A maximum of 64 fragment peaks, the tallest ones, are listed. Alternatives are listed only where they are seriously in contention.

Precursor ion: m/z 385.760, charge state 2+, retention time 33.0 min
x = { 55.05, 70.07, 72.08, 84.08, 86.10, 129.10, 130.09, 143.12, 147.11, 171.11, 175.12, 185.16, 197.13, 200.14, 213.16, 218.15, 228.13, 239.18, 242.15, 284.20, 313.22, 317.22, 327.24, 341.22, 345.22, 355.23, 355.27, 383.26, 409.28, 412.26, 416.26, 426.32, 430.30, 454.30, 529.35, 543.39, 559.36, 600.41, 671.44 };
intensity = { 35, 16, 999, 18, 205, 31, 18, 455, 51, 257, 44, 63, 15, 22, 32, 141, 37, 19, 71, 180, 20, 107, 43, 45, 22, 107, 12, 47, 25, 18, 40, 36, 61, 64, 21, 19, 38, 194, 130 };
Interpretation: VAGLLVAK
Certainty: 0.99
Molecular formula: C36H67N9O9
Theoretical neutral mass: 769.5062 Da
Protein match: Methionine aminopeptidase (map, Q0RRP9)
Residues: 20-27
Taxon: Frankia alni
Order taken from the database: none
Labelled peaks:
72.08  immonium V
84.08  immonium K-NH3
86.10  immonium L/I
129.10  y1-H2O+
130.09  y1-NH3+
143.12  a2+
147.11  y1+
171.11  b2+
185.16  internal LV-CO
200.14  a3+
213.16  internal LV
218.15  y2+
228.13  b3+
242.15  internal AGL
284.20  internal GLL
313.22  a4+
317.22  y3+
341.22  b4+
355.23  internal AGLL
383.26  internal GLLV
430.30  y4+
454.30  b5+
543.39  y5+
600.41  y6+
671.44  y7+

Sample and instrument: The origin of the sample is Frankia alni ACN14a. Recorded for this sample: strain: ACN14a. Enzyme: trypsin. Mass spectrometer used: Q Exactive.